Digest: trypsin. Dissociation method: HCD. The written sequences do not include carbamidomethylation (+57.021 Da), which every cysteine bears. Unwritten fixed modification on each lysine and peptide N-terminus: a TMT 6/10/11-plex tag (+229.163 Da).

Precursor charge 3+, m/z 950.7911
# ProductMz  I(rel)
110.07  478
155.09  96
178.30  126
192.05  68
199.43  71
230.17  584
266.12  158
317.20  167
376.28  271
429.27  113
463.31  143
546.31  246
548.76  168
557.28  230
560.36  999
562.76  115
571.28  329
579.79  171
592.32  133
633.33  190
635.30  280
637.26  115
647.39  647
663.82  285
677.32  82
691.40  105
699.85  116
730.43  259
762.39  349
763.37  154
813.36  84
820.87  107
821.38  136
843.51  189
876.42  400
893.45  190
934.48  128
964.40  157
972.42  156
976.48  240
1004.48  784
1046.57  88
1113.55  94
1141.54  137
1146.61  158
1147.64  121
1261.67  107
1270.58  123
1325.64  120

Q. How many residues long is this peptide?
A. 22 amino acid residues.

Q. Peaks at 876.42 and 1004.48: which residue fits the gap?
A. The distance between the peaks is 128.06, which fits the residue mass of glutamine (Q), 128.06.

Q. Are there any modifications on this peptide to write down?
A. Yes, the peptide carries oxidation on M18.

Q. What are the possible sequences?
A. STQSENQHQGAQDTSDLM(+15.99)SPSK (confidence 0.99)

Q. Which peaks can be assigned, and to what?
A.
  376.28 y1
  463.31 y2
  560.36 y3
  647.39 y4
  1325.64 y10
  317.20 b1
  546.31 b3
  633.33 b4
  762.39 b5
  876.42 b6
  1004.48 b7
  1141.54 b8
  571.28 b8²⁺
  635.30 b9²⁺
  663.82 b10²⁺
  763.37 b12²⁺
  820.87 b13²⁺
  972.42 b16²⁺
  730.43 y5-CH4SO
  843.51 y6-CH4SO
  562.76 b8-NH3²⁺
  1113.55 a8
  266.12 QH internal
  110.07 immonium H
  230.17 intact tag
  821.38 b13²⁺ iso1

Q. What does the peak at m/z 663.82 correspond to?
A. m/z: 663.82 | Ion: b10²⁺ | Description: the first 10 residues (STQSENQHQG), charge 2+

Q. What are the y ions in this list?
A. y1, y2, y3, y4 and y10.